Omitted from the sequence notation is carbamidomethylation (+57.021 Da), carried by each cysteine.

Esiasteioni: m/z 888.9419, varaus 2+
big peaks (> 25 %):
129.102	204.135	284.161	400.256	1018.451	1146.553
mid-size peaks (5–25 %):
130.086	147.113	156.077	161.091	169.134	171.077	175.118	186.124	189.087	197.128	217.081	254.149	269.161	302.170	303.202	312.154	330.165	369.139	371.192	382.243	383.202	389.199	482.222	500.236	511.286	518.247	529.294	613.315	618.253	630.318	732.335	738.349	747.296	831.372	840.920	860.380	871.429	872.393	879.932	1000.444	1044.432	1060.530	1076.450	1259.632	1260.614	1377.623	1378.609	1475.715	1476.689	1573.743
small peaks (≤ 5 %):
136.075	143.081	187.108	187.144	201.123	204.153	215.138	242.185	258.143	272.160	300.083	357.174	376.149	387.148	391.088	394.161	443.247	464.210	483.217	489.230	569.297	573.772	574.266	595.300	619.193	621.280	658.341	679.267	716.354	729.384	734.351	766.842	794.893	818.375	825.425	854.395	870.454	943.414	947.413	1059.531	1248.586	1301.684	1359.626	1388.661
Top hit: STISEIKECAEEPVGK (99%)
Mods: only the fixed ones | Chemical formula: C74H125N19O29S | Calculated mass: 1775.8611 Da | Mass error: +4.6 ppm | Matched intensity: 71% | Source protein: Golgi apparatus protein 1 (Glg1, Q61543) | Observed mass: 1775.869 Da | Order not fixed by the main ion series: S1-T2, E8-C9
Assigned peaks: {"y1-H2O+": 129.102, "y1-NH3+": 130.086, "y1+": 147.113, "a2+": 161.091, "internal PV-CO": 169.134, "b2-H2O+": 171.077, "y2-H2O+": 186.124, "y2-NH3+": 187.108, "internal TI-CO": 187.144, "b2+": 189.087, "internal PV": 197.128, "internal IS": 201.123, "y2+": 204.135, "internal TI": 215.138, "internal SE": 217.081, "internal IK": 242.185, "internal PVG": 254.149, "internal KE": 258.143, "b3-H2O+": 284.161, "b3+": 302.170, "y3+": 303.202, "internal ISE-H2O": 312.154, "internal ISE": 330.165, "b4-H2O+": 371.192, "y4-H2O+": 382.243, "b4+": 389.199, "y4+": 400.256, "b5-H2O+": 500.236, "y5-H2O+": 511.286, "b5+": 518.247, "y5+": 529.294, "y10++": 573.772, "b6-H2O+": 613.315, "y11++": 630.318, "y6+": 658.341, "y7+": 729.384, "y13++": 738.349, "y14++": 794.893, "b8-H2O+": 870.454, "b8-NH3+": 871.429, "y8-NH3+": 872.393, "precursor-H2O++": 879.932, "y9-H2O+": 1000.444, "y9+": 1018.451, "y10+": 1146.553, "b11+": 1248.586, "y11+": 1259.632, "b12-H2O+": 1359.626, "b12+": 1377.623, "y12+": 1388.661, "y13+": 1475.715, "b14+": 1573.743}

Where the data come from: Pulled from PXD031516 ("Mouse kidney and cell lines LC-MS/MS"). The origin of the sample is Mus musculus. Conditions of this sample: genotype: wild type. Proteins were proteolysed with trypsin. Frag. method: HCD.